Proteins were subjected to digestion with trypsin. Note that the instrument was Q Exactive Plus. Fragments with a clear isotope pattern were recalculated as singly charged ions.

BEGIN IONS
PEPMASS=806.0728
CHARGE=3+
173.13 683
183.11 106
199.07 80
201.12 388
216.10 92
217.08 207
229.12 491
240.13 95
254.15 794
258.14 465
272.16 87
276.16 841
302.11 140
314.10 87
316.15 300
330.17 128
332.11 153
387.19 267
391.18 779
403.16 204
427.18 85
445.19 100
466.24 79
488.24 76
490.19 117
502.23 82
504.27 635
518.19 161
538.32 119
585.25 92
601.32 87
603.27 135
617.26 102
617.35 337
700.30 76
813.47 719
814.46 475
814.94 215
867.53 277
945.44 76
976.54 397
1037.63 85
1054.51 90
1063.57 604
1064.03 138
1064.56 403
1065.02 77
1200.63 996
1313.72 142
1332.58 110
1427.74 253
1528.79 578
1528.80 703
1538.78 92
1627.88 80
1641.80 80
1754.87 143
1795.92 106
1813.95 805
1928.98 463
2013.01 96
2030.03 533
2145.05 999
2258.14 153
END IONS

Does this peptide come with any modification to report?
No.

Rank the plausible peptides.
ASLDTDWVTNLHSYPVIIDEK 99%

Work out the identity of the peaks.
173.13 is int SL-CO | 183.11 is int SL-H2O | 199.07 is int DT-H2O | 201.12 is int SL | 216.10 is int TN | 217.08 is int DT | 229.12 is int LD | 254.15 is b3-H2O | 258.14 is y2-H2O | 272.16 is b3 | 276.16 is y2 | 302.11 is int DW | 314.10 is int DTD-H2O | 316.15 is int SLD | 330.17 is int LDT | 332.11 is int DTD | 387.19 is b4 | 391.18 is y3 | 403.16 is int TDW | 445.19 is int LDTD | 466.24 is int TNLH | 488.24 is b5 | 502.23 is int TDWV | 504.27 is y4 | 518.19 is int DTDW | 538.32 is int PVIID | 585.25 is b6-H2O | 617.35 is y5 | 813.47 is y7 | 976.54 is y8 | 1063.57 is y9 | 1064.03 is y18-H2O^2+ | 1200.63 is y10 | 1313.72 is y11 | 1528.80 is y13 | 1627.88 is y14 | 1813.95 is y15 | 1928.98 is y16 | 2013.01 is y17-NH3 | 2030.03 is y17 | 2145.05 is y18 | 2258.14 is y19

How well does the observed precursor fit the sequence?
Error in ppm: +0.3 (calculated m/z 806.0725).

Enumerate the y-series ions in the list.
y2, y3, y4, y5, y7, y8, y9, y10, y11, y13, y14, y15, y16, y17, y18 and y19.

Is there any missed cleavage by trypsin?
None.